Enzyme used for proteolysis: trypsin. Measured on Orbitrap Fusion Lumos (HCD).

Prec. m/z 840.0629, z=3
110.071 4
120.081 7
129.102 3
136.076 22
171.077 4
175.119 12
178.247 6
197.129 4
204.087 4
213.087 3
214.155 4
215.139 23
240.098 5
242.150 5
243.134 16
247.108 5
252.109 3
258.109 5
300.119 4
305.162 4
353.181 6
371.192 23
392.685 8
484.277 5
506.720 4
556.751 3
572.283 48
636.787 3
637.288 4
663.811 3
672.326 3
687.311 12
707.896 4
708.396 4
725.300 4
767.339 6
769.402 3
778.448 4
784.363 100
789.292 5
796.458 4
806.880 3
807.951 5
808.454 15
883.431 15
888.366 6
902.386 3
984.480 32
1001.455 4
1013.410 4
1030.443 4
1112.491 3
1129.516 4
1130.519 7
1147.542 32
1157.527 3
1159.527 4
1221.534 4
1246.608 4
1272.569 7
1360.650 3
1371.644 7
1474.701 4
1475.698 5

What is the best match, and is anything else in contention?
LEQLYMEHNNVYTVPDSYFR (near certain, 99%)

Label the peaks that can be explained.
110.071 is immonium H | 120.081 is immonium F | 136.076 is immonium Y | 175.119 is y1 | 197.129 is internal VP | 213.087 is internal PD | 214.155 is internal QL-CO | 215.139 is a2 | 240.098 is internal EQ-H2O | 242.150 is internal QL | 243.134 is b2 | 252.109 is internal HN | 258.109 is internal EQ | 300.119 is internal PDS | 305.162 is y2-NH3 | 353.181 is b3-H2O | 371.192 is b3 | 392.685 is y6++ | 484.277 is b4 | 572.283 is y4 | 636.787 is b10++ | 637.288 is b10++ 13C | 687.311 is y5 | 767.339 is y6-NH3 | 784.363 is y6 | 883.431 is y7 | 984.480 is y8 | 1130.519 is y9-NH3 | 1147.542 is y9 | 1246.608 is y10 | 1272.569 is b10 | 1360.650 is y11 | 1371.644 is b11 | 1474.701 is y12 | 1475.698 is y12 13C

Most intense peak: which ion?
The m/z 784.363 peak is y6, meaning the last 6 residues (PDSYFR), charge 1+.